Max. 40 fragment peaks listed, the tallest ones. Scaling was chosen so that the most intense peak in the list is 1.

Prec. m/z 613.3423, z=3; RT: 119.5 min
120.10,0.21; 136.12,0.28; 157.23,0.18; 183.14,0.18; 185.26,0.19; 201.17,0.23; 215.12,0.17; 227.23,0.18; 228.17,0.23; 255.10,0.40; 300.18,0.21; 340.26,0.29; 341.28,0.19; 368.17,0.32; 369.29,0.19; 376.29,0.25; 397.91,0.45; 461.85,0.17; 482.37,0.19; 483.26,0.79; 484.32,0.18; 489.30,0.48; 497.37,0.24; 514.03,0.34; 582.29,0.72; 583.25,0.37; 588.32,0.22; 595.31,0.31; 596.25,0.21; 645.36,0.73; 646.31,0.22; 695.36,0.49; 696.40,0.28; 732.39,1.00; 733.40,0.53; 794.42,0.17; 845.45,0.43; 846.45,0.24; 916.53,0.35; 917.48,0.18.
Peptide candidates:
* [Delta:H(2)C(2)]-GGNIDVLVQALSGVLNSR	0.85
* other	0.15
Mods: an acetaldehyde adduct on the N-terminus; Monoisotopic mass: 1837.0058 Da; Mass error: -0.4 ppm; Bonds covered: 13 of 17; Order not shown by the fragments: G1-N3, N16-R18
Ion assignments:
- 732.39: y7
- 483.26: b5
- 645.36: y6
- 582.29: b6
- 733.40: y7 isotope
- 695.36: b7
- 489.30: y4
- 397.91: b8++
- 845.45: y8
- 255.10: b3
- 583.25: b6 isotope
- 916.53: y9
- 368.17: b4
- 696.40: b7 isotope
- 376.29: y3
- 497.37: b10++
- 846.45: y8 isotope
- 588.32: y5
- 646.31: y6 isotope
- 484.32: b5 isotope
- 917.48: y9 isotope
- 794.42: b8
- 461.85: b9++

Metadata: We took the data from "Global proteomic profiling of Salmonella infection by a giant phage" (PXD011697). Sample conditions: organism: Salmonella enterica serovar Typhimurium; material: cells; medium: M9CA medium with glucose. The peptides result from digestion with trypsin. Recorded on Orbitrap Fusion Lumos. Fragment masses are of low resolution, good to about 0.5 m/z.